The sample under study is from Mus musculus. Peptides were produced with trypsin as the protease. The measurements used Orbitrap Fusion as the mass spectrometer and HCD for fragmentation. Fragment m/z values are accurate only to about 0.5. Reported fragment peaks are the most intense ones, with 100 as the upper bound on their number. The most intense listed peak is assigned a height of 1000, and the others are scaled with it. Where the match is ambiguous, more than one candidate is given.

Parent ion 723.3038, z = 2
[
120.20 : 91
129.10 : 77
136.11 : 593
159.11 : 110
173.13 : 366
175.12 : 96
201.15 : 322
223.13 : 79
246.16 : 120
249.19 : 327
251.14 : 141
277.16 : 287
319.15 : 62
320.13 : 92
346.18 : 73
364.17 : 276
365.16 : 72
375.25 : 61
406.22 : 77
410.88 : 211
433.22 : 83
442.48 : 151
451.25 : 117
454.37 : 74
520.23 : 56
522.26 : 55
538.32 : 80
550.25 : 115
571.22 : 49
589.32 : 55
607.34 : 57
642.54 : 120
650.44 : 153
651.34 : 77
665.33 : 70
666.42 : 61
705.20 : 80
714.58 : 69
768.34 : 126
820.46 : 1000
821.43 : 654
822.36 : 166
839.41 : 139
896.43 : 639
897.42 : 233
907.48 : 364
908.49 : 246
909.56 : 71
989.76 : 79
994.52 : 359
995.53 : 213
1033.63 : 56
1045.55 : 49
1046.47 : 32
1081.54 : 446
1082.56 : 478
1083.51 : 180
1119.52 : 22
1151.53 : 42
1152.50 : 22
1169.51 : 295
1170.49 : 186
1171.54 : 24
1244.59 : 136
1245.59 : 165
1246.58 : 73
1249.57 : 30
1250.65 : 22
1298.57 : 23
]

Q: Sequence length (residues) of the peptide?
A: The peptide is 14 residues long.

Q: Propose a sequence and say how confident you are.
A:
1. FESWGACDGSTGTK, 99%

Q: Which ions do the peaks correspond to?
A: y4 = 406.22, y7 = 665.33, y8 = 768.34, y9 = 839.41, y10 = 896.43, y11 = 1082.56, y12 = 1169.51, y13 = 1298.57, b2 = 277.16, b3 = 364.17, b5 = 607.34, y1-H2O = 129.10, y12-H2O = 1151.53, b3-H2O = 346.18, b5-H2O = 589.32, a2 = 249.19, a4 = 522.26, b4 or y6 = 550.25, imm. W = 159.11, b3 isotope = 365.16, y10 isotope = 897.42, y11 isotope = 1083.51, y12 isotope = 1170.49

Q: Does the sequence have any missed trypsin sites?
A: No site was missed.